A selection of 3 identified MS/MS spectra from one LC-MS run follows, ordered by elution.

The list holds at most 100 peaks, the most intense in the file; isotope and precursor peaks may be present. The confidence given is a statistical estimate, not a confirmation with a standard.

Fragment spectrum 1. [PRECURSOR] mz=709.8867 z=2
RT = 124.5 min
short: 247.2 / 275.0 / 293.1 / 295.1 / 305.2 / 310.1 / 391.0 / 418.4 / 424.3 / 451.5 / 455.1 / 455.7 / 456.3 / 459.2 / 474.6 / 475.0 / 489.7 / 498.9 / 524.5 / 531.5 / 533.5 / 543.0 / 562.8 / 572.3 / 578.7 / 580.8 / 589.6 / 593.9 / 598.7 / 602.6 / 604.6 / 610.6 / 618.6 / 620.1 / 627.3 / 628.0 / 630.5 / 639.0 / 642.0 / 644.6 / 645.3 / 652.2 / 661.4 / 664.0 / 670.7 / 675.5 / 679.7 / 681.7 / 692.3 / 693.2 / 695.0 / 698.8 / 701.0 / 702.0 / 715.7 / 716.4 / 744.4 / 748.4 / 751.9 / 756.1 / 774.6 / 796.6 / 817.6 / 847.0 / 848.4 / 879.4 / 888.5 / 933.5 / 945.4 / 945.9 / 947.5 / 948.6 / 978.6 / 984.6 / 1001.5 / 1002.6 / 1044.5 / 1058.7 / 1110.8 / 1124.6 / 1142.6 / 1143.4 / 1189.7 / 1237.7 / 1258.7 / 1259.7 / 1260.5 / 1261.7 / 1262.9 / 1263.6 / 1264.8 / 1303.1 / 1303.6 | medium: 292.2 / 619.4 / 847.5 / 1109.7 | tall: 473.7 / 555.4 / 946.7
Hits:
1. [+304.2071]-LLANMVYQY, probability 99%
Mods: a TMTpro tag on the N-terminus
Formula: C60[13C]7H104N12[15N]2O17S
Mass error: -0.8 ppm
Backbone bonds with an ion: 7 of 8
Peak labels: 292.2: y2-H2O, 310.1: y2, 418.4: b1, 456.3: y3-NH3, 531.5: b2, 572.3: y4, 602.6: b3, 701.0: precursor-H2O^2, 716.4: b4, 847.5: b5, 848.4: b5 iso1, 946.7: b6, 947.5: b6 iso1, 1001.5: y8, 1002.6: y8 iso1, 1109.7: b7, 1110.8: b7 iso1

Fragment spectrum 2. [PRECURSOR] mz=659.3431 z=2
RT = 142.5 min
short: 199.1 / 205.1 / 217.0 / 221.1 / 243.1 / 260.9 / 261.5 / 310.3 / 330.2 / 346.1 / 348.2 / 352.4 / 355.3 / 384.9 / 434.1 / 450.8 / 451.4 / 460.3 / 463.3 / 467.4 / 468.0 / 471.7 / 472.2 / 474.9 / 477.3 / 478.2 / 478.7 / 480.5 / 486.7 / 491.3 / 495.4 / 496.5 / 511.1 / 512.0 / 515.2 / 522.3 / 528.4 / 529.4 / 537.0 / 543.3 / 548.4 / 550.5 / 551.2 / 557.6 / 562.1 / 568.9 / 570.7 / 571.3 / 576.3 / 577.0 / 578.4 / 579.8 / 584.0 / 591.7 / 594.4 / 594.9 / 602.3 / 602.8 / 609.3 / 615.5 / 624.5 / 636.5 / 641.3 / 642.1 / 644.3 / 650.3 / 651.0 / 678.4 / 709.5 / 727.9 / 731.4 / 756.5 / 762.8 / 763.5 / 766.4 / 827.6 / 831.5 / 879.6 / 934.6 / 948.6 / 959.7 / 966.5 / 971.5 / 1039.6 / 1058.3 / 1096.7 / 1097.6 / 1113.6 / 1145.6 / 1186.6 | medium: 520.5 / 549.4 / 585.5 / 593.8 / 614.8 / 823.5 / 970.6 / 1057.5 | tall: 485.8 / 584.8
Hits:
1. [+304.2071]-WAFNFSEL, probability 99%
Mods: a TMTpro tag on the N-terminus
Formula: C58[13C]7H89N11[15N]2O16
Mass error: -0.7 ppm
Backbone bonds with an ion: 7 of 7
Peak labels: 243.1: y2-H2O, 348.2: y3, 463.3: a1, 491.3: b1, 495.4: y4, 496.5: y4 iso1, 609.3: y5, 650.3: precursor-H2O^2, 709.5: b3, 756.5: y6, 823.5: b4, 970.6: b5, 971.5: b5 iso1, 1039.6: b6-H2O, 1057.5: b6, 1058.3: b6 iso1, 1186.6: b7

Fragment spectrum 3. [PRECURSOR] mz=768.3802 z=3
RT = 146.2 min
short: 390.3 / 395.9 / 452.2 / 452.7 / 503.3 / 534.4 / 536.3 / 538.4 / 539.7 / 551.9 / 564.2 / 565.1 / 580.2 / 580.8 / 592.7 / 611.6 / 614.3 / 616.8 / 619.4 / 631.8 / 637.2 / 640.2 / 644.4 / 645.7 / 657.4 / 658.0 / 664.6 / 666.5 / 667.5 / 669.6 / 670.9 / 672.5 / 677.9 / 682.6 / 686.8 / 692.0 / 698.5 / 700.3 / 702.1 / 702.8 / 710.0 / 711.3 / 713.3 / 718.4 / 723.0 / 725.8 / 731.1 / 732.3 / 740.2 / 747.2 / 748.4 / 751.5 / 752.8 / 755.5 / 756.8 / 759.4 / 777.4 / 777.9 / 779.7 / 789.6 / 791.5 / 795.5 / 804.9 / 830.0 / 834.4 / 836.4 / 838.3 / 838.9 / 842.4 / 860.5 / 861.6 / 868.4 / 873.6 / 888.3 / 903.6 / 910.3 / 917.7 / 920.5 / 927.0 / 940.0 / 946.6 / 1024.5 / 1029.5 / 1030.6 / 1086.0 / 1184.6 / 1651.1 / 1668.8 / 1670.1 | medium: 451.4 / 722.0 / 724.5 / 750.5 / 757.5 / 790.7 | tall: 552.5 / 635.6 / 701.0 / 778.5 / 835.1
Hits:
1. [+304.2071]-VFIMDNC[+57.0215]EELIPEYLN, probability 90%
Mods: a TMTpro tag on the N-terminus and carbamidomethylation on C7
Formula: C97[13C]7H160N20[15N]2O32S2
Mass error: +0.1 ppm
Backbone bonds with an ion: 9 of 15
Peak labels: 538.4: y4, 635.6: y5, 664.6: b3, 722.0: b9^2, 748.4: y6, 778.5: b10^2, 795.5: b4, 835.1: b11^2, 861.6: y7, 1024.5: b6, 1086.0: b15^2, 1184.6: b7, 1668.8: b11

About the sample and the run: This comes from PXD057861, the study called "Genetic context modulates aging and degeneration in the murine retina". The sample was taken from Mus musculus. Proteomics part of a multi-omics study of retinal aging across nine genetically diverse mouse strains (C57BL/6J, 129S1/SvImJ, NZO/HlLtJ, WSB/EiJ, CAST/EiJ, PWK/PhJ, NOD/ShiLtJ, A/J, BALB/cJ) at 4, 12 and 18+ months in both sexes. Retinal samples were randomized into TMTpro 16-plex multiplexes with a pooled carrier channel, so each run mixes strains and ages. Sample details: material: retina; mixed conditions: nine mouse strains at 4, 12 and 18 months, both sexes, plus pooled carrier channel. The protein sample was treated with trypsin for digestion. Fragmentation by CID; spectra measured on Orbitrap Eclipse. Fragment tolerance: 0.5 m/z.